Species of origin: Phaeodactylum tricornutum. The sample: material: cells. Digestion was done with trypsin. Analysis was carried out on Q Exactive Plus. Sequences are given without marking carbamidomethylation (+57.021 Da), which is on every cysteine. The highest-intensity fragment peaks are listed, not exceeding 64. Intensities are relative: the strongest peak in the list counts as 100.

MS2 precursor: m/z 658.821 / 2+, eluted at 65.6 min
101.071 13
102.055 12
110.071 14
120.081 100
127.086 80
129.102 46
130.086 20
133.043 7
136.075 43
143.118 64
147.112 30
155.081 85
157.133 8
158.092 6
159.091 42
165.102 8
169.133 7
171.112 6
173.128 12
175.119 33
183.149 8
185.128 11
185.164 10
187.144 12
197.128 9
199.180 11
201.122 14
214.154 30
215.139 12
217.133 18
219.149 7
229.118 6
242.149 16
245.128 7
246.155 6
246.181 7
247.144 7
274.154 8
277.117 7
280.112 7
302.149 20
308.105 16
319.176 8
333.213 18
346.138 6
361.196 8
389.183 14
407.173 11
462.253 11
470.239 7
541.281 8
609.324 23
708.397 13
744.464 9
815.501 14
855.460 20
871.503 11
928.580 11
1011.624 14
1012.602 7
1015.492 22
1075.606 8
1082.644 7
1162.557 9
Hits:
- GPFCFVFESVK 0.99
Monoisotopic mass: 1315.6271 Da
Share of listed intensity explained: 53%
Bond coverage: 9 of 10
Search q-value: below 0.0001
Species: Phaeodactylum tricornutum
Observed mass: 1315.627 Da
Labelled peaks:
- 147.112: y1 +K
- 246.181: y2 +V
- 333.213: y3 +S
- 462.253: y4 +E
- 609.324: y5 +F
- 708.397: y6 +V
- 855.460: y7 +F
- 1015.492: y8 +C
- 1162.557: y9 +F
- 155.081: b2 +GP
- 302.149: b3 +F
- 129.102: y1-H2O
- 130.086: y1-NH3
- 127.086: a2
- 274.154: a3
- 217.133: int. PF-CO
- 219.149: int. FV-CO
- 245.128: int. PF
- 247.144: int. FV
- 277.117: int. FE
- 280.112: int. FC-CO
- 308.105: int. FC
- 407.173: int. CFV
- 102.055: Imm-E
- 120.081: Imm-F
- 133.043: Imm-C(cam)